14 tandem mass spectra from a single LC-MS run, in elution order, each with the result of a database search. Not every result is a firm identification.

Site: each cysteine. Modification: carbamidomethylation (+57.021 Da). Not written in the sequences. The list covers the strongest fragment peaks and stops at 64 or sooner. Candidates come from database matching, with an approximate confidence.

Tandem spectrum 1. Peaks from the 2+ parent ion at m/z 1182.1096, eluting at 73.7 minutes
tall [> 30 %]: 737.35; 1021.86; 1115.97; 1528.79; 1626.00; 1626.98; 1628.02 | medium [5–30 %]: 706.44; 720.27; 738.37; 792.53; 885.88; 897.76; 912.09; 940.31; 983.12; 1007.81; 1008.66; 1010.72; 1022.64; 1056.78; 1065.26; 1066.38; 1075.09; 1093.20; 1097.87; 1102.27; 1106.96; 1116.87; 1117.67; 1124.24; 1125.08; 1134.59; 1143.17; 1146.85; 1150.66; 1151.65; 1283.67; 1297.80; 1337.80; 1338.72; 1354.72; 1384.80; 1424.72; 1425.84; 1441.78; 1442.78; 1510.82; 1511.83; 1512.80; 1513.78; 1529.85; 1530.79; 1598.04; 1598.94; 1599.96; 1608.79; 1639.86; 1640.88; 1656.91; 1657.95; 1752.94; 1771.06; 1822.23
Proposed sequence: DVKSYIKSSGYRQIPVGYSTN picked at isotope +1 (confidence 99%)
Monoisotopic mass: 2361.1965 Da | Bonds covered: 16 of 20 | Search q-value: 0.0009 | Stretches of unproven order: V2-K3, S4-Y5, P15-G17
Assigned peaks:
- b6, 706.44
- y7, 737.35
- y7 13C, 738.37
- y16++, 885.88
- b17++, 940.31
- y18++, 1010.72
- b18++, 1021.86
- b19++, 1065.26
- b20++, 1115.97
- y20++, 1124.24
- y10, 1134.59
- y11, 1297.80
- y12, 1354.72
- b12, 1384.80
- y13-NH3, 1424.72
- y13-NH3 13C, 1425.84
- y13, 1441.78
- y13 13C, 1442.78
- y14-H2O, 1510.82
- b13, 1512.80
- b13 13C, 1513.78
- y14, 1528.79
- y14 13C, 1529.85
- b14-NH3, 1608.79
- b14, 1626.00
- b14 13C, 1626.98
- y15-NH3, 1639.86
- y15, 1656.91
- y15 13C, 1657.95
- y16-NH3, 1752.94

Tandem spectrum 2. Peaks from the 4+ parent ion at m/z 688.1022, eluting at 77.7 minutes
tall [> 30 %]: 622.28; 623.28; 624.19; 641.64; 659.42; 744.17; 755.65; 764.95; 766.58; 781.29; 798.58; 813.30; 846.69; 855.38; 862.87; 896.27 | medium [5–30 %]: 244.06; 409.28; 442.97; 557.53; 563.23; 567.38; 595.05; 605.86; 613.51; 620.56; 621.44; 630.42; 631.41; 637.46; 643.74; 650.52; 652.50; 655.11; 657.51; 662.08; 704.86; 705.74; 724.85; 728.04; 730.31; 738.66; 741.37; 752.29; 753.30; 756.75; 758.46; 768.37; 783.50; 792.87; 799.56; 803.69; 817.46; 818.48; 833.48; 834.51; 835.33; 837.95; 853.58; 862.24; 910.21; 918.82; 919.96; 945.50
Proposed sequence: DAGLTGRKIIVDTYGGWGAHGGGAFSGK picked at isotope +1 (confidence 90%)
Monoisotopic mass: 2747.3780 Da | Bonds covered: 9 of 27 | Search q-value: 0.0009 | Stretches of unproven order: D1-G3, L4-I10, Y14-G15, G16-W17, G18-A19, H20-G21, G22-K28
Assigned peaks:
- b3, 244.06
- b12++, 620.56
- y7, 623.28
- y15++, 704.86
- y16++, 755.65
- b15++, 781.29
- y17++, 813.30
- y9, 817.46
- y18++, 862.87
- y11, 945.50

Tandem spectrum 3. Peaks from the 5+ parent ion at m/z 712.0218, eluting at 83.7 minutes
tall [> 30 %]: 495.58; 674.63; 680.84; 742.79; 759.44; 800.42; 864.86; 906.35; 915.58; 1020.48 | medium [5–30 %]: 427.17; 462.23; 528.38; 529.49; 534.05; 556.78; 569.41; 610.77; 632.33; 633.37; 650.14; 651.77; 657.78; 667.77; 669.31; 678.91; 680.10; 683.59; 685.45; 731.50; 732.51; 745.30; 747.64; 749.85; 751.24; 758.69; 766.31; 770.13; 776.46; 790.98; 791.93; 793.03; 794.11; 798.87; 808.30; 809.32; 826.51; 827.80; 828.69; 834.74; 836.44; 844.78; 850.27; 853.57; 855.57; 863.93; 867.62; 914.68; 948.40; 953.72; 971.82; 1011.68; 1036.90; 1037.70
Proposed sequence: DVLKIKETKGFSGIPITEN[Deamidated]GKLRGKLVGIVTSR picked at isotope +1 (confidence 80%) / DVLKIKETKGFSGIPITENGKLRGKLVGIVTSR picked at isotope +2 (confidence 10%)
Either deamidation, or the instrument picked a heavier isotope.
Assigned peaks for the leading candidate:
- y4, 462.23
- b9++, 528.38
- b10++, 556.78
- b5, 569.41
- y6, 632.33
- y6 13C, 633.37
- y12++, 650.14
- y19+++, 680.84
- y7, 731.50
- y14++, 742.79
- b14++, 759.44
- b7, 826.51
- b16++, 863.93
- y16++, 864.86
- b17++, 914.68
- y18++, 971.82
- y19++, 1020.48
- b19++, 1036.90

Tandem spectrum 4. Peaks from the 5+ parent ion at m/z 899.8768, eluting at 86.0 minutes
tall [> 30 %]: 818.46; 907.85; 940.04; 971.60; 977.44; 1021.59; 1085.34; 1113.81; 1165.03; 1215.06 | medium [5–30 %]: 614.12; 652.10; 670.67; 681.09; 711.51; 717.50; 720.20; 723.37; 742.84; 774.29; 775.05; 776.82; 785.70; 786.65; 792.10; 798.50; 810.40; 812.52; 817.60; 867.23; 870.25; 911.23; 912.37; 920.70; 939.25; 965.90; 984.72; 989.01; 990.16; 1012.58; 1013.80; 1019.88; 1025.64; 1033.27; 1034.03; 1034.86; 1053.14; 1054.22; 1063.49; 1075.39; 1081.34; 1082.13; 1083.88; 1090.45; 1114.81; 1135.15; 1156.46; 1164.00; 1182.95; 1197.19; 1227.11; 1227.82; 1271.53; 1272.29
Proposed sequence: DKVEKVVVSNKIVGSPCLLTTGQYGWSAN[Deamidated]M[Oxidation]ERIMKAQALR picked at isotope +1 (confidence 45%) / DKVEKVVVSNKIVGSPCLLTTGQYGWSANMERIM[Oxidation]KAQALR picked at isotope +2 (confidence 25%) / DKVEKVVVSNKIVGSPCLLTTGQYGWSANM[Oxidation]ERIMKAQALR picked at isotope +2 (confidence 20%) / other (confidence 10%)
Assigned peaks for the leading candidate:
- b12++, 670.67
- b13++, 720.20
- b15++, 792.10
- b7, 798.50
- y7, 817.60
- y14++ or b23+++, 818.46
- b17++, 920.70
- y16++, 940.04
- y25+++, 971.60
- b18++, 977.44
- b9, 984.72
- y17++, 1021.59
- y20++, 1165.03
- y21++, 1215.06
- y22++, 1271.53

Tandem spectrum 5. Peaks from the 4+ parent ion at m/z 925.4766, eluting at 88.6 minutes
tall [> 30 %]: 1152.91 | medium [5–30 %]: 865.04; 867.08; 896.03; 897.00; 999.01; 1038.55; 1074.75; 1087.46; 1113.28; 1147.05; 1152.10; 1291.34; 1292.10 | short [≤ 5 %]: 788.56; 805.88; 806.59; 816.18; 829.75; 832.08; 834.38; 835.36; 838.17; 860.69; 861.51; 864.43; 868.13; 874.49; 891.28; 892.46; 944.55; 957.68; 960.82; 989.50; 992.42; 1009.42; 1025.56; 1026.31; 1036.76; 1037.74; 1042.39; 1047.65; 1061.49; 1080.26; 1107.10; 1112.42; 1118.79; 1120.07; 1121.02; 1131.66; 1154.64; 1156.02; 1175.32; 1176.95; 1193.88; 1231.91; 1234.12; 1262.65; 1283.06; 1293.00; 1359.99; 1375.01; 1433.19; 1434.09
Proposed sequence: DKPVFFVFHGGSGSSVNEFRTGIKCGVVKVNIDT picked at isotope +1 (confidence 90%)
Monoisotopic mass: 3696.8723 Da | Bonds covered: 4 of 33 | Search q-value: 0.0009 | Stretches of unproven order: D1-H9, G10-S14, N17-T34
Assigned peaks:
- y18++, 1025.56
- y19++, 1074.75
- y10-NH3, 1087.46
- y20++, 1118.79
- y25++, 1291.34

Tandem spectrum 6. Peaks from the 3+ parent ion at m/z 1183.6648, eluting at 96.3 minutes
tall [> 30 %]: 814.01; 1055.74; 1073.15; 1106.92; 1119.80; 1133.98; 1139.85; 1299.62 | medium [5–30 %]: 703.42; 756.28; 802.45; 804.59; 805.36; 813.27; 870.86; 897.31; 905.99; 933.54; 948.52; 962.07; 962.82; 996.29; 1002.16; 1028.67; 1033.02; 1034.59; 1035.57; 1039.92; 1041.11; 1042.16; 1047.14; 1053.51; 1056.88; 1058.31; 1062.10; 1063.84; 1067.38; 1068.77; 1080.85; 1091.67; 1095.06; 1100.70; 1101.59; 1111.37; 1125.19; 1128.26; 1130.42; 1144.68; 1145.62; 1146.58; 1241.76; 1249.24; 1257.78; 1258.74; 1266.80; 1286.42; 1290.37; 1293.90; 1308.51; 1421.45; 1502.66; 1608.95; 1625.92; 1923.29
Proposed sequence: DKLKAERERGITIDIALWKFETPKYNVTVI picked at isotope +2 (confidence 60%) / other (confidence 40%)
Assigned peaks:
- b13++, 756.28
- b16++, 905.99
- y8, 933.54
- y9, 1034.59
- y9 13C, 1035.57
- b26+++, 1039.92
- y29+++, 1144.68
- y10-H2O, 1145.62
- b14, 1625.92
- b17, 1923.29

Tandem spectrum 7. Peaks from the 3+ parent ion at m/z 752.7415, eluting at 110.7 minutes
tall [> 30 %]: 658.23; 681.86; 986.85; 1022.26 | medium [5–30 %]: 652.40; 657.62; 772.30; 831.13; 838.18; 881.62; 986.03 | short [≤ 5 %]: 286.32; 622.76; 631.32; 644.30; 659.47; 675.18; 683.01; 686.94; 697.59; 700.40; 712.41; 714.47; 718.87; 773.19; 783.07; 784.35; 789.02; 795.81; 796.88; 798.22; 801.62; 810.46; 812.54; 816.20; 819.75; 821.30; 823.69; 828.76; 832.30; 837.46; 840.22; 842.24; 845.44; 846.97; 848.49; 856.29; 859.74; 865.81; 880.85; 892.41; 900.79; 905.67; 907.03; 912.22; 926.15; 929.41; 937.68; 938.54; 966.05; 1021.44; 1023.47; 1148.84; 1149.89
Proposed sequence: DVAPLSMGIETAGGVMTPLIKR (confidence 90%)
Monoisotopic mass: 2255.2018 Da | Bonds covered: 4 of 21 | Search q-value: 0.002 | Termini: one end was not made by the enzyme | Stretches of unproven order: D1-V2, P4-L5, S6-M7, G8-R22
Assigned peaks:
- y20+++, 681.86
- y15++, 772.30
- y17++, 880.85
- y19++, 986.03
- y20++, 1021.44

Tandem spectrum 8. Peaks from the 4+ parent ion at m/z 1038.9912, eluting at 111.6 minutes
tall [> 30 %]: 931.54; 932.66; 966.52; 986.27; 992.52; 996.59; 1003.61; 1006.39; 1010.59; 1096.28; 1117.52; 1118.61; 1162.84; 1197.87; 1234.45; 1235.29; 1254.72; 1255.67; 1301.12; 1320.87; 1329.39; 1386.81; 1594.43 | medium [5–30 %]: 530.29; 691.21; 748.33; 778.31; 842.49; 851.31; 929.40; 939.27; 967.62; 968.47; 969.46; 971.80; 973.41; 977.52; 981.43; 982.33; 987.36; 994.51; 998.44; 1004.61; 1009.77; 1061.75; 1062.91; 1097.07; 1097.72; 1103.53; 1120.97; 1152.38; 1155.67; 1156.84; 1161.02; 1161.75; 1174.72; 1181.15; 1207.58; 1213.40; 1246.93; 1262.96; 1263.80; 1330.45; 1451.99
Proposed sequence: DHCAKKLLPWMDGMFEADEAYFKIHGEPLFSSHML picked at isotope +2 (confidence 90%)
Monoisotopic mass: 4149.9250 Da | Bonds covered: 10 of 34 | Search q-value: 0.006 | Stretches of unproven order: D1-L8, P9-W10, D12-M14, E16-D18, A20-I24, G26-E27, P28-L35
Assigned peaks:
- b11++, 691.21
- b12++ or y13++, 748.33
- b14++, 842.49
- y8, 931.54
- y8 13C, 932.66
- y16++, 939.27
- b8, 966.52
- b8 13C, 967.62
- y17++, 1003.61
- y10, 1117.52
- y20++, 1161.02
- y21++, 1234.45
- y11, 1254.72
- y11 13C, 1255.67
- y25++, 1451.99

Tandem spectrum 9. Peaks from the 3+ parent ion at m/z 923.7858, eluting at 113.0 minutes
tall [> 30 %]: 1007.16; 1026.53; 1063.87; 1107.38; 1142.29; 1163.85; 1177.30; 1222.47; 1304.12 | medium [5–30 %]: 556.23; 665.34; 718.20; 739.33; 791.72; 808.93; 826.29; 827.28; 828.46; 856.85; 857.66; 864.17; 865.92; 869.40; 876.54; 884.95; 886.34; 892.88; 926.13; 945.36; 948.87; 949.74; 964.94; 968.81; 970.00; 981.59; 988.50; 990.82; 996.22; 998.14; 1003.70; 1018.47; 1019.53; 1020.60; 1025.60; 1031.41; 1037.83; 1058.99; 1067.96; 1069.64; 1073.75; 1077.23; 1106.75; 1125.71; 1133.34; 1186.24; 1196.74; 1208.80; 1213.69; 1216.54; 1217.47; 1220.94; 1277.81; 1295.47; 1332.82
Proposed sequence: DVNNLSLGIDAAKRAGGVVEATMCYSG picked at isotope +1 (confidence 60%) / DVNN[Deamidated]LSLGIDAAKRAGGVVEATMCYSG (confidence 20%) / DVN[Deamidated]NLSLGIDAAKRAGGVVEATMCYSG (confidence 15%)
Either deamidation, or the instrument picked a heavier isotope.
Assigned peaks for the leading candidate:
- b5, 556.23
- y6, 718.20
- b7-NH3, 739.33
- b17++, 827.28
- b18++, 876.54
- b19++, 926.13
- b20++, 990.82
- y20++, 1007.16
- b21++, 1026.53
- y21++, 1063.87
- y22++, 1107.38
- b23++, 1142.29
- y23++, 1163.85
- y24++, 1220.94
- b24++, 1222.47
- y25++, 1277.81
- b25++, 1304.12

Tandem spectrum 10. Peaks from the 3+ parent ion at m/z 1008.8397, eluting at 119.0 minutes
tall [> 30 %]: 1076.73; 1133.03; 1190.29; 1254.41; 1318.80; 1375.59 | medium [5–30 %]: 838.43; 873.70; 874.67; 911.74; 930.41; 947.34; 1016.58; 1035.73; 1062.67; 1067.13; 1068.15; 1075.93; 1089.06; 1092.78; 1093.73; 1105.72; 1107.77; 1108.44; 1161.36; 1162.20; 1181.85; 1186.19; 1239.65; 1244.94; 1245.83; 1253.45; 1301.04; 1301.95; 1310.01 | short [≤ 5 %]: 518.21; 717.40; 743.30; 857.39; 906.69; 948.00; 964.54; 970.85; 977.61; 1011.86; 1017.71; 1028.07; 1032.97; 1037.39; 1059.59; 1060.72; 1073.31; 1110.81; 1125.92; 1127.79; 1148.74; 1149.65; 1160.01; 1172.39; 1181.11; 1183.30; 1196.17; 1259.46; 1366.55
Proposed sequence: DCIEQNLEYLASIETLDN[Deamidated]GKSITLARG (confidence 40%) / DCIEQN[Deamidated]LEYLASIETLDNGKSITLARG (confidence 35%) / DCIEQNLEYLASIETLDNGKSITLARG picked at isotope +1 (confidence 15%)
Either deamidation, or the instrument picked a heavier isotope.
Assigned peaks for the leading candidate:
- y16++, 838.43
- b7, 873.70
- b7 13C, 874.67
- b16++, 947.34
- y20++, 1076.73
- y11, 1133.03
- b9-NH3, 1148.74
- y22++, 1190.29
- y12, 1245.83
- y23++, 1254.41
- y24-H2O++, 1310.01
- y24++, 1318.80
- y25++, 1375.59

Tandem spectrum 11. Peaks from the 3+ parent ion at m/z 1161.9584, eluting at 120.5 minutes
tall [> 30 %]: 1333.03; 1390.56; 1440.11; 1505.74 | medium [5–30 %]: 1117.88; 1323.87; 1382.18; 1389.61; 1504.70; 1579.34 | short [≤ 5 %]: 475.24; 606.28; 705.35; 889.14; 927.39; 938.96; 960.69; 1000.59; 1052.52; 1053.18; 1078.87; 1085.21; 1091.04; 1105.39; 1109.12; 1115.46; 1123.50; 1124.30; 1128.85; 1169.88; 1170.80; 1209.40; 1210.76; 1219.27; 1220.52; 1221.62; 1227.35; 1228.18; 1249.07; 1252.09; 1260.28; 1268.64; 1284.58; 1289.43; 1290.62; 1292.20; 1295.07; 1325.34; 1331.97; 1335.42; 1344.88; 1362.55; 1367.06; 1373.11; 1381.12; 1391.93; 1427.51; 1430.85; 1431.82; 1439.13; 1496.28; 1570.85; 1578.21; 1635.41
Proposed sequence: DVLFMVDPIDEYAVTQLKEFEGKKLVNITK picked at isotope +1 (confidence 75%) / DVLFMVDPIDEYAVTQLKEFEGKKLVN[Deamidated]ITK (confidence 10%) / other (confidence 15%)
Either deamidation, or the instrument picked a heavier isotope.
Assigned peaks for the leading candidate:
- b5, 606.28
- y19++, 1105.39
- y20++, 1169.88
- y21++, 1227.35
- y24++ or b24-H2O++, 1389.61
- y25++, 1439.13

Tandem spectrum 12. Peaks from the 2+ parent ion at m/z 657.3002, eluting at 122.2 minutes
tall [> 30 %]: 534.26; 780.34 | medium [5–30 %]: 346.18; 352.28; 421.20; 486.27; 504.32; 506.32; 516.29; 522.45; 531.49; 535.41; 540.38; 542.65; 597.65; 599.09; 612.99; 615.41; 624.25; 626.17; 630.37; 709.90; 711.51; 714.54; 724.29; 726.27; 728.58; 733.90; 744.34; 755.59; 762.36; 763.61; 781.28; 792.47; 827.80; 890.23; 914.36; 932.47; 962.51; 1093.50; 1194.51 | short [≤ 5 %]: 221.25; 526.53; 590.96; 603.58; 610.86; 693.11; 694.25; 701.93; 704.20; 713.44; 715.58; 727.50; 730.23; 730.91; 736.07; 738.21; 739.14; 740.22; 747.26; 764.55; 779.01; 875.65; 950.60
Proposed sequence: DTFGIEEGLMTT (confidence 99%)
Monoisotopic mass: 1312.5857 Da | Bonds covered: 7 of 11 | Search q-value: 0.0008 | Termini: one end was not made by the enzyme | Stretches of unproven order: D1-F3, G8-L9
Assigned peaks:
- y2, 221.25
- b3-H2O, 346.18
- y3, 352.28
- b4, 421.20
- y5-H2O, 504.32
- a5, 506.32
- b5-H2O, 516.29
- b5, 534.26
- b5 13C, 535.41
- y7-H2O, 762.36
- y7, 780.34
- y7 13C, 781.28
- b7, 792.47
- y9-H2O, 932.47
- y9, 950.60
- b9, 962.51
- b10, 1093.50
- b11, 1194.51

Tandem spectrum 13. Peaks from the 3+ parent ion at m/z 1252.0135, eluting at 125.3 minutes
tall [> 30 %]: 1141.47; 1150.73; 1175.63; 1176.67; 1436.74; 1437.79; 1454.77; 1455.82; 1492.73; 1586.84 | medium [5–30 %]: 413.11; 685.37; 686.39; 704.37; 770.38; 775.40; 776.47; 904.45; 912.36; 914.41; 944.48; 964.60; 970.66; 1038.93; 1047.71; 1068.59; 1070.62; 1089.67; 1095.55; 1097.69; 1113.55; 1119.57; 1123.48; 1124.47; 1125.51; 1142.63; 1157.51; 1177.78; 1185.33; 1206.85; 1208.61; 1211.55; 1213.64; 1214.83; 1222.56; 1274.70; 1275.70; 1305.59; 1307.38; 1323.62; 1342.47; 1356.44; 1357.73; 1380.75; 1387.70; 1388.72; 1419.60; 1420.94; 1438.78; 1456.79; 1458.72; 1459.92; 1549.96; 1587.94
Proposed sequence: DILGEEIGSKVVTIPAEDGSGVGAALVSALEAKGKALTS picked at isotope +1 (confidence 90%)
Monoisotopic mass: 3752.0095 Da | Bonds covered: 15 of 38 | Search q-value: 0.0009 | Stretches of unproven order: D1-I7, G8-S9, V12-T13, P15-D18, G19-V22, G23-A24, S28-L30, K33-S39
Assigned peaks:
- y7, 704.37
- b7, 770.38
- y8, 775.40
- y9, 904.45
- b9, 914.41
- y21++, 944.48
- b11-H2O, 1123.48
- b11, 1141.47
- b11 13C, 1142.63
- y12, 1175.63
- y12 13C, 1176.67
- y26++, 1206.85
- b12-H2O, 1222.56
- y13, 1274.70
- b13-H2O, 1323.62
- y29++, 1356.44
- y14, 1387.70
- y14 13C, 1388.72
- b14-H2O, 1436.74
- b14-NH3, 1437.79
- b14-NH3 13C, 1438.78
- b14, 1454.77
- b14 13C, 1455.82
- y15, 1458.72
- y32++, 1492.73
- y17, 1586.84
- y17 13C, 1587.94

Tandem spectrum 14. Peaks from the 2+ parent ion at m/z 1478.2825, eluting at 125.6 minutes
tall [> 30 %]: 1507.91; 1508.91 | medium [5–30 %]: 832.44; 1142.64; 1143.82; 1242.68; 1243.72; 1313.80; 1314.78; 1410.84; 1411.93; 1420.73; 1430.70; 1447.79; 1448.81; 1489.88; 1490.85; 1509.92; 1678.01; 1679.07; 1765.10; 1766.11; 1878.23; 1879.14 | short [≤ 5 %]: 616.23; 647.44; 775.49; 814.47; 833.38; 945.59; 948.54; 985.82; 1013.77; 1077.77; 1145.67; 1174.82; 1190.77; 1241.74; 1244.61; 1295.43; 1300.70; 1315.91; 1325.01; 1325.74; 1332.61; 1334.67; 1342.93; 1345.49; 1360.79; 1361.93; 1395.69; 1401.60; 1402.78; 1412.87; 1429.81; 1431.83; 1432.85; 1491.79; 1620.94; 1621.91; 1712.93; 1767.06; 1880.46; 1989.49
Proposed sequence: DCNLLGKFELSGIPPAPRGVPQIEVTF picked at isotope +1 (confidence 98%)
Monoisotopic mass: 2953.5372 Da | Bonds covered: 12 of 26 | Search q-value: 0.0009 | Stretches of unproven order: C2-L5, G6-F8, R18-F27
Assigned peaks:
- b5, 616.23
- b8, 948.54
- y10, 1145.67
- y11, 1242.68
- y11 13C, 1243.72
- y12, 1313.80
- y12 13C, 1314.78
- b12, 1334.67
- y13, 1410.84
- y26++, 1420.73
- b13-H2O, 1429.81
- b13-NH3, 1430.70
- b13-NH3 13C, 1431.83
- b13, 1447.79
- b13 13C, 1448.81
- y14-H2O, 1489.88
- y14-NH3, 1490.85
- y14-NH3 13C, 1491.79
- y14, 1507.91
- y14 13C, 1508.91
- y15, 1620.94
- y15 13C, 1621.91
- y16, 1678.01
- y16 13C, 1679.07
- b16, 1712.93
- y17, 1765.10
- y17 13C, 1766.11
- y18, 1878.23
- y18 13C, 1879.14

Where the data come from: The sample material stems from Schizosaccharomyces pombe OY26. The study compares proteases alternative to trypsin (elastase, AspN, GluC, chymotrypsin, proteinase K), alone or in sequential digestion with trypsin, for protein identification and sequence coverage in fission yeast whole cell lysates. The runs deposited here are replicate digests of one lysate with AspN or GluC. The sample: strain: oy26; material: whole cell lysate; extract: in-gel digest with AspN. Digest: Asp-N. Measured on LTQ Orbitrap Elite (CID). Fragment m/z values are accurate only to about 0.5.